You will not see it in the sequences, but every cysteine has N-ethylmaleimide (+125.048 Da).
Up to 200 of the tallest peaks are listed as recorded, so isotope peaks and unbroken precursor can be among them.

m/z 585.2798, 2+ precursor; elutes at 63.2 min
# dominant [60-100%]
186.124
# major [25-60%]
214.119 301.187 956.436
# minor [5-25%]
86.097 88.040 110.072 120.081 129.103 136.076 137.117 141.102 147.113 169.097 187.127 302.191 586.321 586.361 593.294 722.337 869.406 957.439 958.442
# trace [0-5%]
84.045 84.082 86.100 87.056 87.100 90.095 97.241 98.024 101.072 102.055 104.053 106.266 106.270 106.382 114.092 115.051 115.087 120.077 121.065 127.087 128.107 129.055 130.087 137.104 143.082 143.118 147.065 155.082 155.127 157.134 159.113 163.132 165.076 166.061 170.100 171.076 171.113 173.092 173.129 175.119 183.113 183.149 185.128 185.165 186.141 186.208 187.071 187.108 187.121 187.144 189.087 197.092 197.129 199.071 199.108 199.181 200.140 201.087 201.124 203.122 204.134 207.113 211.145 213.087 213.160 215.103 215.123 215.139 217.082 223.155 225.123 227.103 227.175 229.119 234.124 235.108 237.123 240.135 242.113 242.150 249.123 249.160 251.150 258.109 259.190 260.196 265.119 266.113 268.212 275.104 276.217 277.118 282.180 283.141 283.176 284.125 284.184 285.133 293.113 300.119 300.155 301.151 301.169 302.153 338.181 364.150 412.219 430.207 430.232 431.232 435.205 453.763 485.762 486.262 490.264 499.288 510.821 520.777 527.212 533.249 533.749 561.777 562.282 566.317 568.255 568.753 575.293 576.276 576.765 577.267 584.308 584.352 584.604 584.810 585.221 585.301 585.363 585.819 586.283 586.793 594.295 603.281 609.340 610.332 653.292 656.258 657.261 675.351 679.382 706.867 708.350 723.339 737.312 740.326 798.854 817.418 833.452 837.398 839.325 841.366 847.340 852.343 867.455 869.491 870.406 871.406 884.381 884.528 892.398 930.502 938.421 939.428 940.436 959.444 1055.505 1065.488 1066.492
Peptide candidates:
1. NVSFEYEPGK (prob. 0.99)
Molecular formula: C53H76N12O18; Precursor mass error: +4.3 ppm; Intensity explained: 61%
Labelled peaks: 186.124 a2 | 301.187 y3 | 956.436 y8 | 214.119 b2 | 957.439 y8+i | 869.406 y7 | 129.103 y1-H2O | 147.113 y1 | 722.337 y6 | 136.076 immonium Y | 593.294 y5 | 120.081 immonium F | 958.442 y8+2i | 302.191 y3+i | 301.151 b3 | 84.082 immonium K-NH3 | 127.087 internal-PG-CO | 870.406 y7+i | 283.141 b3-H2O | 84.045 immonium E-H2O | 430.232 y4 | 215.123 b2+i | 207.113 internal-SF-CO | 364.150 internal-SFE | 412.219 y4-H2O | 87.056 a1 | 204.134 y2 | 187.108 y2-NH3 | 283.176 y3-H2O | 235.108 internal-SF | 197.092 b2-NH3 | 102.055 immonium E | 130.087 y1-NH3 | 723.339 y6+i | 199.108 internal-EP-CO | 594.295 y5+i | 284.125 b3-NH3 | 938.421 y8-H2O | 527.212 internal-SFEY | 577.267 b5 | 293.113 internal-EY | 155.082 internal-PG | 576.765 p-NH3(2+) | 576.276 p-H2O(2+) | 265.119 internal-EY-CO | 227.103 internal-EP | 740.326 b6 | 939.428 y8-H2O+i | 430.207 b4-H2O | 277.118 internal-FE | 435.205 y7(2+) | 959.444 y8+3i | 871.406 y7+2i | 431.232 y4+i | 275.104 internal-EY-H2O | 302.153 b3+i | 852.343 b7-NH3 | 1055.505 y9 | 249.123 internal-FE-CO

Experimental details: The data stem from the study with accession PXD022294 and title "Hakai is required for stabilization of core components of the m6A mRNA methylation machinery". Sample species: Drosophila melanogaster. Recorded for this sample: strain: S2R+; material: cells; silac mix: Hakai knockdown (heavy) vs lacZ control knockdown (light), forward. For digestion, trypsin was used. The mass spectrometer used was Q Exactive Plus, with HCD as the fragmentation method.